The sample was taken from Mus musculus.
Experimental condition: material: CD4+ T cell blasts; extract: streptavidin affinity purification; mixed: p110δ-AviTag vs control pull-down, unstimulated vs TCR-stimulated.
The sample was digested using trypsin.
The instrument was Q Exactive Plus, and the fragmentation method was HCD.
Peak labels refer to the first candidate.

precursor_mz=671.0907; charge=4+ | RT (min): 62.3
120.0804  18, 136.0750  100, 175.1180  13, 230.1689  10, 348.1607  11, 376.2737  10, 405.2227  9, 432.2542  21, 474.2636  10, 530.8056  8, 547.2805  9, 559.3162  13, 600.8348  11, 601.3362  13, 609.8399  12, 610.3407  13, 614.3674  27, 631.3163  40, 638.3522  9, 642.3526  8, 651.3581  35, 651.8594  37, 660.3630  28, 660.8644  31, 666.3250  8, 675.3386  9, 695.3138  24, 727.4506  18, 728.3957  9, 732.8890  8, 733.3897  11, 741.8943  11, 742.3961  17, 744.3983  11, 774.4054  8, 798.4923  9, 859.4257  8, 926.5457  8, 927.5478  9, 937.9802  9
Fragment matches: y1 175.1180; y5 695.3138; y5++ 348.1607; b6++ 474.2636; b7++ 530.8056; b8++ 559.3162; b9++ 609.8399; b10++ 660.3630; b11++ 741.8943; y3-CH4SO 405.2227; y5-CH4SO 631.3163; y6-CH4SO 744.3983; y7-CH4SO 859.4257; b9-H2O++ 600.8348; b10-H2O++ 651.3581; b11-H2O++ 732.8890; imm(F) 120.0804; imm(Y) 136.0750; tag ion 230.1689; b9-H2O++ iso1 601.3362; b9++ iso1 610.3407; b10-H2O++ iso1 651.8594; b10++ iso1 660.8644; b11-H2O++ iso1 733.3897; b11++ iso1 742.3961
Peptide matches:
* (tmt)-RFQAQSLGTTYIYDIPEM(ox)FR - high, 90%
Modifications: a TMT 6/10/11-plex tag on the N-terminus and oxidation on M18
Error: -6.9 ppm
Matched intensity: 74%
Bond coverage: 8 of 19
Source protein: Acetyl-CoA carboxylase 1 (Acaca, Q5SWU9)
Residues: 1586-1605
Species: Mus musculus
Measured neutral mass: 2680.334 Da
Order taken from the database: R1-S6, I12-I15, P16-F19